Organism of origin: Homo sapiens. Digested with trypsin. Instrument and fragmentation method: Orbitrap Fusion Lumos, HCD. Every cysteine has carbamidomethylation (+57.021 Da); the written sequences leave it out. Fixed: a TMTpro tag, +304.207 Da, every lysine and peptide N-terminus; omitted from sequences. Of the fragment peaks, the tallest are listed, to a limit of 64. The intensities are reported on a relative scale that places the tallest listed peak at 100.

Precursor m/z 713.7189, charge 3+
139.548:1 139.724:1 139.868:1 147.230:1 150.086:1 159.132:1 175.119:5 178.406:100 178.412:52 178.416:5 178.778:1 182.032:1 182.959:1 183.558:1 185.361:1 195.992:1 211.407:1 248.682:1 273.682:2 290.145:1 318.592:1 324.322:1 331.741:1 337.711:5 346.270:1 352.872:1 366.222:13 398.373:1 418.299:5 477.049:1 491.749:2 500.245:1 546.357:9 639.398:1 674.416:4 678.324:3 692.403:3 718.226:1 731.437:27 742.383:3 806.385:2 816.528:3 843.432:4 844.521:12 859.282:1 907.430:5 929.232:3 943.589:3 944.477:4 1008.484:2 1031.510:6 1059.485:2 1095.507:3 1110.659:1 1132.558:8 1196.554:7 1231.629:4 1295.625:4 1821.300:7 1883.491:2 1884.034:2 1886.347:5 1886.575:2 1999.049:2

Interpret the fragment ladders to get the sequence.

The precursor sits at m/z 713.7189 with charge 3+, so the neutral mass is 2138.135 Da.

y-ion ladder, read starting at the C-terminus, from H2O plus a proton (19.018):
y1 175.119: +156.101 = R
y2 290.145: +115.026 = D
y? 678.324: +388.179 = an open gap
y? 806.385: +128.061 = Q
y? 907.430: +101.045 = T
y? 1008.484: +101.054 = T
y? 1095.507: +87.023 = S
y? 1196.554: +101.047 = T
y? 1295.625: +99.071 = V
Gap from the last y ion to MH+: 843.52 = an open gap

From a start of one proton (1.007), the b ions read from the N-terminal end:
b1 418.299: +417.292 = L/I with the terminal +304.21
b2 546.357: +128.058 = Q
b3 674.416: +128.059 = Q
b4 731.437: +57.021 = G
b5 844.521: +113.084 = L/I
b6 943.589: +99.068 = V

Together the steps give LQQGLVTSTTQ{388.179}DR, with each open stretch written as its mass. L is written for L/I.

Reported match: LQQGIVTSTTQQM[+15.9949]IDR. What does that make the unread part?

388.179 = QM[+15.9949]I (calculated 388.178)
Total: 2138.133 Da calculated, 2138.135 Da from the precursor.

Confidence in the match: 0.99
Peaks accounted for:
  175.12 y1
  290.15 y2
  418.30 b1
  546.36 b2
  674.42 b3
  678.32 y5
  731.44 b4
  742.38 y6-CH4SO
  806.39 y6
  816.53 a5
  843.43 y7-CH4SO
  844.52 b5
  907.43 y7
  943.59 b6
  944.48 y8-CH4SO
  1008.48 y8
  1031.51 y9-CH4SO
  1095.51 y9
  1132.56 y10-CH4SO
  1196.55 y10
  1231.63 y11-CH4SO
  1295.63 y11